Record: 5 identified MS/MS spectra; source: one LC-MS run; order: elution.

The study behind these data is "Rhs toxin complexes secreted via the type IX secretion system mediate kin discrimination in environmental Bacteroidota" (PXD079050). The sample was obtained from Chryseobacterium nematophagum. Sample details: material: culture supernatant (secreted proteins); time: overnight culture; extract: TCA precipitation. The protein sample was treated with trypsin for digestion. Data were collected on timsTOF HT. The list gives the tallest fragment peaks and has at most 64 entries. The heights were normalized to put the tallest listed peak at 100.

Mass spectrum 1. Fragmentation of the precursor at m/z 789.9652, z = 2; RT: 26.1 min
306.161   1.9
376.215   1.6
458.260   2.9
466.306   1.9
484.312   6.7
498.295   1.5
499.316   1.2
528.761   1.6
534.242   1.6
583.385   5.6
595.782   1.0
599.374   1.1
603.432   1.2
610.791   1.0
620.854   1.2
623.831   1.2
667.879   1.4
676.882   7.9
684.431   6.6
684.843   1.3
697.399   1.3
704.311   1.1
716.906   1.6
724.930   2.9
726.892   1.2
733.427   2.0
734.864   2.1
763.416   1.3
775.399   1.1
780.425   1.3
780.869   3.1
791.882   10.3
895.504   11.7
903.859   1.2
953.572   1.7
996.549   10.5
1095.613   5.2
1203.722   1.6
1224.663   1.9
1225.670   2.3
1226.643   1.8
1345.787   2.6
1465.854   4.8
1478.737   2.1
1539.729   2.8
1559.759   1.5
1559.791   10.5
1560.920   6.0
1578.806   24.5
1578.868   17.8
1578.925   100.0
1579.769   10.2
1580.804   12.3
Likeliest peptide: LLKEVTPTAHIAASK (prob. 99%)
Fragment assignments:
306.161   1.9 <unknown>
376.215   1.6 <y4>
458.260   2.9 <int KEVT>
466.306   1.9 <b4-H2O>
484.312   6.7 <b4>
498.295   1.5 <unknown>
499.316   1.2 <unknown>
528.761   1.6 <unknown>
534.242   1.6 <unknown>
583.385   5.6 <b5>
595.782   1.0 <unknown>
599.374   1.1 <unknown>
603.432   1.2 <unknown>
610.791   1.0 <unknown>
620.854   1.2 <unknown>
623.831   1.2 <unknown>
667.879   1.4 <y13-H2O++>
676.882   7.9 <y13++>
684.431   6.6 <b6>
684.843   1.3 <unknown>
697.399   1.3 <y7>
704.311   1.1 <unknown>
716.906   1.6 <b14++>
724.930   2.9 <unknown>
726.892   1.2 <unknown>
733.427   2.0 <y14++>
734.864   2.1 <unknown>
763.416   1.3 <unknown>
775.399   1.1 <unknown>
780.425   1.3 <y8-H2O>
780.869   3.1 <unknown>
791.882   10.3 <unknown>
895.504   11.7 <y9>
903.859   1.2 <unknown>
953.572   1.7 <b9>
996.549   10.5 <y10>
1095.613   5.2 <y11>
1203.722   1.6 <b11>
1224.663   1.9 <y12>
1225.670   2.3 <y12 M+1>
1226.643   1.8 <unknown>
1345.787   2.6 <b13>
1465.854   4.8 <y14>
1478.737   2.1 <unknown>
1539.729   2.8 <unknown>
1559.759   1.5 <unknown>
1559.791   10.5 <unknown>
1560.920   6.0 <unknown>
1578.806   24.5 <unknown>
1578.868   17.8 <unknown>
1578.925   100.0 <parent>
1579.769   10.2 <unknown>
1580.804   12.3 <unknown>

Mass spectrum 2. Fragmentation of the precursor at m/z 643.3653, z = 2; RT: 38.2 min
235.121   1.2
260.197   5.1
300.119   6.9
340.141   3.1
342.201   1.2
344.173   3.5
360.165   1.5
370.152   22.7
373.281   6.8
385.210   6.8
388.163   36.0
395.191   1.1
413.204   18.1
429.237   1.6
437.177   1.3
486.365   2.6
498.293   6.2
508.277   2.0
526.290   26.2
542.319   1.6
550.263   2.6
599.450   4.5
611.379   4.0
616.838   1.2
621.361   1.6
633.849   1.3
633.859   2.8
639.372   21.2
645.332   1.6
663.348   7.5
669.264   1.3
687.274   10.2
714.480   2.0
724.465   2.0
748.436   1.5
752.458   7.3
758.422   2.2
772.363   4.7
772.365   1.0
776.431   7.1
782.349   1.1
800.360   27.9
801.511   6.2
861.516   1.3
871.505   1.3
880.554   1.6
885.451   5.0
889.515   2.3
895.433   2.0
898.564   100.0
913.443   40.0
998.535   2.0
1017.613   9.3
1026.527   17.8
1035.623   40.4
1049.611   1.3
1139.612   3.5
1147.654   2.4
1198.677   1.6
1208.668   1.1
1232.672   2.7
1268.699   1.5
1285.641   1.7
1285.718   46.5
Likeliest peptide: SYHPSDLIILK (prob. 99%)
Fragment assignments:
235.121   1.2 <int HP>
260.197   5.1 <y2>
300.119   6.9 <int PSD>
340.141   3.1 <unknown>
342.201   1.2 <int DLI>
344.173   3.5 <unknown>
360.165   1.5 <a3>
370.152   22.7 <b3-H2O>
373.281   6.8 <y3>
385.210   6.8 <unknown>
388.163   36.0 <b3>
395.191   1.1 <unknown>
413.204   18.1 <int PSDL>
429.237   1.6 <int SDLI>
437.177   1.3 <int HPSD>
486.365   2.6 <y4>
498.293   6.2 <unknown>
508.277   2.0 <unknown>
526.290   26.2 <int PSDLI>
542.319   1.6 <unknown>
550.263   2.6 <unknown>
599.450   4.5 <y5>
611.379   4.0 <unknown>
616.838   1.2 <unknown>
621.361   1.6 <unknown>
633.849   1.3 <unknown>
633.859   2.8 <unknown>
639.372   21.2 <int PSDLII>
645.332   1.6 <unknown>
663.348   7.5 <unknown>
669.264   1.3 <b6-H2O>
687.274   10.2 <b6>
714.480   2.0 <y6>
724.465   2.0 <unknown>
748.436   1.5 <unknown>
752.458   7.3 <unknown>
758.422   2.2 <unknown>
772.363   4.7 <a7>
772.365   1.0 <unknown>
776.431   7.1 <unknown>
782.349   1.1 <b7-H2O>
800.360   27.9 <b7>
801.511   6.2 <y7>
861.516   1.3 <unknown>
871.505   1.3 <unknown>
880.554   1.6 <y8-H2O>
885.451   5.0 <a8>
889.515   2.3 <unknown>
895.433   2.0 <b8-H2O>
898.564   100.0 <y8>
913.443   40.0 <b8>
998.535   2.0 <a9>
1017.613   9.3 <y9-H2O>
1026.527   17.8 <b9>
1035.623   40.4 <y9>
1049.611   1.3 <unknown>
1139.612   3.5 <b10>
1147.654   2.4 <unknown>
1198.677   1.6 <y10>
1208.668   1.1 <unknown>
1232.672   2.7 <unknown>
1268.699   1.5 <unknown>
1285.641   1.7 <unknown>
1285.718   46.5 <parent>

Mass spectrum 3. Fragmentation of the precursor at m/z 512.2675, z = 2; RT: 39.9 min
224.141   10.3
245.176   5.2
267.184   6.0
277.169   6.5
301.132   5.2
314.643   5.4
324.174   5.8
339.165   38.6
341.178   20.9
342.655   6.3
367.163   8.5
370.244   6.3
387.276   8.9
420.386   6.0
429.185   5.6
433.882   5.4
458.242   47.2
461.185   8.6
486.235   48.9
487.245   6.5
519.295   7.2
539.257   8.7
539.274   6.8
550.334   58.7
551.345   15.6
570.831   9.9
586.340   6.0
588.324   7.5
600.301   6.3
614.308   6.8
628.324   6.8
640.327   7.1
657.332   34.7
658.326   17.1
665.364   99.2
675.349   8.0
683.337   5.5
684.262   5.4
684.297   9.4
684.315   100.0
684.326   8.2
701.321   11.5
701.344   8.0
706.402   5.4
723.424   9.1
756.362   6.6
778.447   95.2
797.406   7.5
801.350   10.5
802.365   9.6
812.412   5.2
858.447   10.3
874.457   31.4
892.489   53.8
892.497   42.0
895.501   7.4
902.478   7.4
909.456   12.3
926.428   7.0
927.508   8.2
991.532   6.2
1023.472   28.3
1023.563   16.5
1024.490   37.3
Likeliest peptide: MNIDYLVR (prob. 99%)
Fragment assignments:
224.141   10.3 <unknown>
245.176   5.2 <unknown>
267.184   6.0 <unknown>
277.169   6.5 <unknown>
301.132   5.2 <unknown>
314.643   5.4 <unknown>
324.174   5.8 <unknown>
339.165   38.6 <unknown>
341.178   20.9 <unknown>
342.655   6.3 <unknown>
367.163   8.5 <unknown>
370.244   6.3 <y3-NH3>
387.276   8.9 <y3>
420.386   6.0 <unknown>
429.185   5.6 <unknown>
433.882   5.4 <unknown>
458.242   47.2 <unknown>
461.185   8.6 <unknown>
486.235   48.9 <unknown>
487.245   6.5 <unknown>
519.295   7.2 <unknown>
539.257   8.7 <unknown>
539.274   6.8 <unknown>
550.334   58.7 <y4>
551.345   15.6 <unknown>
570.831   9.9 <unknown>
586.340   6.0 <unknown>
588.324   7.5 <unknown>
600.301   6.3 <unknown>
614.308   6.8 <unknown>
628.324   6.8 <unknown>
640.327   7.1 <unknown>
657.332   34.7 <unknown>
658.326   17.1 <unknown>
665.364   99.2 <y5>
675.349   8.0 <unknown>
683.337   5.5 <unknown>
684.262   5.4 <unknown>
684.297   9.4 <unknown>
684.315   100.0 <unknown>
684.326   8.2 <unknown>
701.321   11.5 <unknown>
701.344   8.0 <unknown>
706.402   5.4 <unknown>
723.424   9.1 <unknown>
756.362   6.6 <unknown>
778.447   95.2 <y6>
797.406   7.5 <unknown>
801.350   10.5 <unknown>
802.365   9.6 <unknown>
812.412   5.2 <unknown>
858.447   10.3 <unknown>
874.457   31.4 <unknown>
892.489   53.8 <y7>
892.497   42.0 <unknown>
895.501   7.4 <unknown>
902.478   7.4 <unknown>
909.456   12.3 <unknown>
926.428   7.0 <unknown>
927.508   8.2 <unknown>
991.532   6.2 <unknown>
1023.472   28.3 <unknown>
1023.563   16.5 <unknown>
1024.490   37.3 <unknown>

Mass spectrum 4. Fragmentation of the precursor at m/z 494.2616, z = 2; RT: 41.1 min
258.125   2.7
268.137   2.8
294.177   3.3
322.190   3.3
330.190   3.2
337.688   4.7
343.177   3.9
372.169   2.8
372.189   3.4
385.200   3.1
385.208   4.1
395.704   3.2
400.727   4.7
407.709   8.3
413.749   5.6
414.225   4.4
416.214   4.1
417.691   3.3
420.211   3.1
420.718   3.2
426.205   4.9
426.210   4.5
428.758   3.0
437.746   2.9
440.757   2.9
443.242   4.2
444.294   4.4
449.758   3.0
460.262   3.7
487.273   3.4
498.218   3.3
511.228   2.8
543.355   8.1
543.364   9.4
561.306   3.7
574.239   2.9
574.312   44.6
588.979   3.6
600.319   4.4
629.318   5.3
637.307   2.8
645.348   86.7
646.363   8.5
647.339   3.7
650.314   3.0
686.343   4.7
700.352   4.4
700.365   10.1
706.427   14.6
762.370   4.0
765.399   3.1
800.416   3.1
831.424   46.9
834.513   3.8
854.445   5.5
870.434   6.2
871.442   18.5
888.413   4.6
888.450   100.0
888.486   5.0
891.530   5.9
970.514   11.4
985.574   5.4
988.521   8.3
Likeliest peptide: VGWANWVR (prob. 99%)
Fragment assignments:
258.125   2.7 <int WA>
268.137   2.8 <unknown>
294.177   3.3 <unknown>
322.190   3.3 <unknown>
330.190   3.2 <unknown>
337.688   4.7 <unknown>
343.177   3.9 <b3>
372.169   2.8 <int WAN>
372.189   3.4 <unknown>
385.200   3.1 <unknown>
385.208   4.1 <unknown>
395.704   3.2 <unknown>
400.727   4.7 <unknown>
407.709   8.3 <y6-NH3++>
413.749   5.6 <unknown>
414.225   4.4 <unknown>
416.214   4.1 <y6++>
417.691   3.3 <unknown>
420.211   3.1 <unknown>
420.718   3.2 <unknown>
426.205   4.9 <unknown>
426.210   4.5 <unknown>
428.758   3.0 <unknown>
437.746   2.9 <unknown>
440.757   2.9 <unknown>
443.242   4.2 <y3-NH3>
444.294   4.4 <unknown>
449.758   3.0 <unknown>
460.262   3.7 <y3>
487.273   3.4 <unknown>
498.218   3.3 <unknown>
511.228   2.8 <b5-NH3>
543.355   8.1 <unknown>
543.364   9.4 <unknown>
561.306   3.7 <unknown>
574.239   2.9 <unknown>
574.312   44.6 <y4>
588.979   3.6 <unknown>
600.319   4.4 <unknown>
629.318   5.3 <unknown>
637.307   2.8 <unknown>
645.348   86.7 <y5>
646.363   8.5 <unknown>
647.339   3.7 <unknown>
650.314   3.0 <unknown>
686.343   4.7 <unknown>
700.352   4.4 <unknown>
700.365   10.1 <unknown>
706.427   14.6 <unknown>
762.370   4.0 <unknown>
765.399   3.1 <unknown>
800.416   3.1 <unknown>
831.424   46.9 <y6>
834.513   3.8 <unknown>
854.445   5.5 <unknown>
870.434   6.2 <unknown>
871.442   18.5 <unknown>
888.413   4.6 <unknown>
888.450   100.0 <y7>
888.486   5.0 <unknown>
891.530   5.9 <unknown>
970.514   11.4 <unknown>
985.574   5.4 <unknown>
988.521   8.3 <unknown>

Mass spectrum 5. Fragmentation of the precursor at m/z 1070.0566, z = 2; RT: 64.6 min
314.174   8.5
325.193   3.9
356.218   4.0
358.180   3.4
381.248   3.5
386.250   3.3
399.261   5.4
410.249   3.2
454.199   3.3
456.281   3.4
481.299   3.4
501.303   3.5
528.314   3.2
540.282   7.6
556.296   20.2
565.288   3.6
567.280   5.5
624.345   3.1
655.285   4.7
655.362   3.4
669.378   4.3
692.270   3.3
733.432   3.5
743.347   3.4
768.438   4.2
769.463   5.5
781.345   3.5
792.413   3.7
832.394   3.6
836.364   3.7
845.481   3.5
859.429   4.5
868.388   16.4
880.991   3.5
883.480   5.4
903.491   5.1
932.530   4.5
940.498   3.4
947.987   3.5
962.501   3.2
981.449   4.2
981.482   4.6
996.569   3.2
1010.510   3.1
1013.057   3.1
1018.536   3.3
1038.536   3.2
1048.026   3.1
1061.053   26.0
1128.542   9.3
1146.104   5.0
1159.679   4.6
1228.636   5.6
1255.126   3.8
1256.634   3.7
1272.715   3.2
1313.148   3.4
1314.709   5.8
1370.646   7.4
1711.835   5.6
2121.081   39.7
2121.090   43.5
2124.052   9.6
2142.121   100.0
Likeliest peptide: EIAIEIVDKFLSTDFEGGR (prob. 99%)
Fragment assignments:
314.174   8.5 <b3>
325.193   3.9 <unknown>
356.218   4.0 <int IEI>
358.180   3.4 <unknown>
381.248   3.5 <unknown>
386.250   3.3 <unknown>
399.261   5.4 <unknown>
410.249   3.2 <unknown>
454.199   3.3 <unknown>
456.281   3.4 <int IVDK>
481.299   3.4 <unknown>
501.303   3.5 <unknown>
528.314   3.2 <unknown>
540.282   7.6 <unknown>
556.296   20.2 <b5>
565.288   3.6 <unknown>
567.280   5.5 <unknown>
624.345   3.1 <unknown>
655.285   4.7 <unknown>
655.362   3.4 <unknown>
669.378   4.3 <b6>
692.270   3.3 <unknown>
733.432   3.5 <unknown>
743.347   3.4 <unknown>
768.438   4.2 <b7>
769.463   5.5 <unknown>
781.345   3.5 <y7>
792.413   3.7 <y14++>
832.394   3.6 <unknown>
836.364   3.7 <unknown>
845.481   3.5 <unknown>
859.429   4.5 <unknown>
868.388   16.4 <y8>
880.991   3.5 <unknown>
883.480   5.4 <b8>
903.491   5.1 <unknown>
932.530   4.5 <unknown>
940.498   3.4 <unknown>
947.987   3.5 <unknown>
962.501   3.2 <unknown>
981.449   4.2 <y9>
981.482   4.6 <unknown>
996.569   3.2 <unknown>
1010.510   3.1 <unknown>
1013.057   3.1 <unknown>
1018.536   3.3 <unknown>
1038.536   3.2 <unknown>
1048.026   3.1 <unknown>
1061.053   26.0 <parent-H2O++>
1128.542   9.3 <y10>
1146.104   5.0 <unknown>
1159.679   4.6 <unknown>
1228.636   5.6 <unknown>
1255.126   3.8 <unknown>
1256.634   3.7 <y11>
1272.715   3.2 <unknown>
1313.148   3.4 <unknown>
1314.709   5.8 <unknown>
1370.646   7.4 <unknown>
1711.835   5.6 <unknown>
2121.081   39.7 <unknown>
2121.090   43.5 <unknown>
2124.052   9.6 <unknown>
2142.121   100.0 <unknown>